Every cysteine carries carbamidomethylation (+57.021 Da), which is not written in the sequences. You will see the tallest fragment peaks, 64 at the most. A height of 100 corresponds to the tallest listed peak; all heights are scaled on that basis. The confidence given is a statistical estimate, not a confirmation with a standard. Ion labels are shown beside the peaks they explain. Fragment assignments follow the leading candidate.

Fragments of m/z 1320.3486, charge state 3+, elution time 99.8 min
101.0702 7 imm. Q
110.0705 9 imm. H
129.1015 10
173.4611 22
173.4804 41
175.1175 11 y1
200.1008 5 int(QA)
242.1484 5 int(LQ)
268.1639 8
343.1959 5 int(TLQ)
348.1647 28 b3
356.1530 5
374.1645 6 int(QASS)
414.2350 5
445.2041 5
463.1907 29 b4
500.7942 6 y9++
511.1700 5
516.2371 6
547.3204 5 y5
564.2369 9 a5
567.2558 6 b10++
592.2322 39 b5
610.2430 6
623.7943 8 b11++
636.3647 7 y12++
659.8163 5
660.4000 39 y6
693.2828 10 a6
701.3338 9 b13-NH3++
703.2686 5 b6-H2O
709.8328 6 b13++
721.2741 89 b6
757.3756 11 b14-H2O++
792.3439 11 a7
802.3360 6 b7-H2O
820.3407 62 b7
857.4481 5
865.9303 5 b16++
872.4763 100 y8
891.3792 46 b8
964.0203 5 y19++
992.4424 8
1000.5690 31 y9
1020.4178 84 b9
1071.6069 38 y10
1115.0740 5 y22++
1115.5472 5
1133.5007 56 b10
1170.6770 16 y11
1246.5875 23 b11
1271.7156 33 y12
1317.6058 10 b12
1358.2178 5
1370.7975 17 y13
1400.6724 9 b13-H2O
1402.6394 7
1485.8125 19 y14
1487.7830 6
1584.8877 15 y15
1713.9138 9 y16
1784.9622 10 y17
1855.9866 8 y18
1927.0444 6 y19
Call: (-17.03)-QVHDEEVAELLATLQASSQAAAEVDVTVAKPDLTSALR
Certainty: 0.99
PTMs: cyclisation to pyroglutamate on the N-terminus
Chemical formula: C170H280N46O62
Theoretical neutral mass: 3958.0171 Da
Explained intensity: 86%
Protein: Alpha-internexin (INA, Q16352)
Species: Homo sapiens
Precursor neutral mass: 3958.024 Da
Residues whose order the peaks leave open: Q1-H3, L14-A16, S17-Q19, P31-D32, T34-L37

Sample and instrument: The sample derives from Homo sapiens. Proteins were digested with trypsin. Peptides were fragmented with HCD and the spectra were recorded on Orbitrap Fusion.